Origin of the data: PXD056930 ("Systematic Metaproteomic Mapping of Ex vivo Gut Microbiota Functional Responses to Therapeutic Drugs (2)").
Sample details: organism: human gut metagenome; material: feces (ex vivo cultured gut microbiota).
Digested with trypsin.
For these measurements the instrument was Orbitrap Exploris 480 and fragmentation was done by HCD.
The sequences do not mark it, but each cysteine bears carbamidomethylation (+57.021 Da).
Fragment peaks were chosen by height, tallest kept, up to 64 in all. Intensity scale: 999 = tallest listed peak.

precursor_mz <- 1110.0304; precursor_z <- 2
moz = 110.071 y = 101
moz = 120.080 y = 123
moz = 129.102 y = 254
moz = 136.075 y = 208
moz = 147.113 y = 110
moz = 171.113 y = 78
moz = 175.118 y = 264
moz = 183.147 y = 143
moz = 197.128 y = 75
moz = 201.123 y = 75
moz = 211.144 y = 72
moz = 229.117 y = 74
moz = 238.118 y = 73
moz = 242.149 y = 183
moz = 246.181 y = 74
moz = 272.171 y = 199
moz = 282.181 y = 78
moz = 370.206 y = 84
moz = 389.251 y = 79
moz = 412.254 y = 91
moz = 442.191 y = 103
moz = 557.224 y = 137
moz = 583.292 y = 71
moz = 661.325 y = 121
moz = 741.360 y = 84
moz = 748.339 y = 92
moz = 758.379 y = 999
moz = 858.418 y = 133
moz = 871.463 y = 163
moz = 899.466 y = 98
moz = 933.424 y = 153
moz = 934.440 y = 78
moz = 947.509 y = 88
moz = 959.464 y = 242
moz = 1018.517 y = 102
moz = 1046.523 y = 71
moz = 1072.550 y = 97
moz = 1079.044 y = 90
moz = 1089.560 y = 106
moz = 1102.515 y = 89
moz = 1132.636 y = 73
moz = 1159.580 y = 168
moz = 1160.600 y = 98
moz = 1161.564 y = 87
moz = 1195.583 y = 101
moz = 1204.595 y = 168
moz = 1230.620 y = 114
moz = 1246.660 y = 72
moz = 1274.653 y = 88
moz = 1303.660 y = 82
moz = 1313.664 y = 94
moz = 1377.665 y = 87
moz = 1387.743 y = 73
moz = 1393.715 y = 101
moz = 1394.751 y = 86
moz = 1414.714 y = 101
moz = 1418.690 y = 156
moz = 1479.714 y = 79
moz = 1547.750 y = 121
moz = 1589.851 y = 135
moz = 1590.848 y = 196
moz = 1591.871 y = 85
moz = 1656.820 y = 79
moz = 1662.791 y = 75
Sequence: IQQENQTM[+15.9949]ASITFQNFFR
Confidence in the match: 0.99
PTMs: oxidation on M8; Formula: C97H147N27O31S; Intensity explained: 20%; Residues whose order the peaks leave open: I1-Q2, E4-Q6, F13-Q14, N15-F17
Fragment annotation:
120.08,Imm-F
175.12,y1
242.15,b2
370.21,b3
583.29,y4
741.36,b6
858.42,y6
959.46,y7
1072.55,y8
1159.58,y9
1230.62,y10
1377.67,y11
Likely co-fragmented peptide: MDIPSQEDVDAFLPPYEPR, 2+, precursor 1110.02. Ions: y2 272.17, y5 661.33, y6 758.38, y7 871.46, y9 1089.56, y10 1204.60, y11 1303.66, y12 1418.69